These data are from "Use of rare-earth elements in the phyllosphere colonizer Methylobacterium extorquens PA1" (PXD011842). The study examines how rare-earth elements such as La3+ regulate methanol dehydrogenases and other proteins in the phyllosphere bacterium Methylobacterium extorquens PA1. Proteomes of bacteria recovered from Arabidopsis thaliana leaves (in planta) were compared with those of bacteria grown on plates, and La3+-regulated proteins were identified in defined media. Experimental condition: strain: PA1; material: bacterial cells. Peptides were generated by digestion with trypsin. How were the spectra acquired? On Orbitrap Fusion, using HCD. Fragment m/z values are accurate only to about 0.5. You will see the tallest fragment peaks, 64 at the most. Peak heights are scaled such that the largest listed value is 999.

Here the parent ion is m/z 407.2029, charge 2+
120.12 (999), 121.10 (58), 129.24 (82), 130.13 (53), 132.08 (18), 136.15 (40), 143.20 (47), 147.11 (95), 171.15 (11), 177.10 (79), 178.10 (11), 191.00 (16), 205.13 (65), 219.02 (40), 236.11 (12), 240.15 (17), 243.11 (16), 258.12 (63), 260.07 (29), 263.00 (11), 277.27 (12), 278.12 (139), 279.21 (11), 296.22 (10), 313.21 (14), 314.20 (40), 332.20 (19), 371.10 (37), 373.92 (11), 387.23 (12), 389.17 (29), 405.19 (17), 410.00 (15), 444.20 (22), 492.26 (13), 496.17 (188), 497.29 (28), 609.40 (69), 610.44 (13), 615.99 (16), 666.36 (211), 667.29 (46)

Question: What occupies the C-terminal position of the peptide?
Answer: K (lysine).

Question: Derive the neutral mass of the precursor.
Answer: The expression (m/z − 1.00728) × 2 evaluates to 812.391 Da.

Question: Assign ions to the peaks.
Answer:
y1 +K: 147.11
y2 +M: 278.12
y4 +SM: 496.17
y5 +I: 609.40
y6 +G: 666.36
b2 +FG: 205.13
b6: 667.29
y1-H2O: 129.24
y2-H2O: 260.07
a2: 177.10
y4 iso1: 497.29
y5 iso1: 610.44

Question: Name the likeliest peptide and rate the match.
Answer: FGISMMK [secure]

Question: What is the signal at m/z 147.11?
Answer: The peak at m/z 147.11 belongs to y1, i.e. the last residue (K), charge 1+.

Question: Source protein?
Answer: STAS/SEC14 domain-containing protein (KEC54_07920, A0AAX3WN49), residues 66 to 72; the same sequence is also encoded elsewhere (other genes: 2).